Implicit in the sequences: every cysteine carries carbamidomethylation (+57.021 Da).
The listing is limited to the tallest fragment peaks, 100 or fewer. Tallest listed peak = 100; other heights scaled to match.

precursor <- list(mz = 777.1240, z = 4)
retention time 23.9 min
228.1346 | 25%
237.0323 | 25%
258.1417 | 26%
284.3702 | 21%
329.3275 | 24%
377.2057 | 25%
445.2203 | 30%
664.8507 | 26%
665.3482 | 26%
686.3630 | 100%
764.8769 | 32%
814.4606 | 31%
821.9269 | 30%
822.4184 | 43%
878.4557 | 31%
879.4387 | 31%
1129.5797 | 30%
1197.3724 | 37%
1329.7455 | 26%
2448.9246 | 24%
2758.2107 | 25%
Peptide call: GSSTSDKNTTENQLNAEAQSEVKPQWQK
Match confidence: highly likely
Modifications: none; Monoisotopic mass: 3104.4647 Da; Precursor mass error: +0.7 ppm; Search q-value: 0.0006
Peak identities:
y5: 686.3630
y6: 814.4606
y15²⁺: 878.4557
y14²⁺: 821.9269
y11²⁺ iso1: 665.3482
y11²⁺: 664.8507
y2-NH3: 258.1417
y9³⁺: 377.2057
int LN: 228.1346

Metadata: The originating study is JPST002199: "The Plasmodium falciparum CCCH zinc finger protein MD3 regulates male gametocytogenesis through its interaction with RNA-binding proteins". Recorded for this sample: organism: Plasmodium falciparum. The proteins underwent trypsin digestion. Peptide fragmentation: HCD.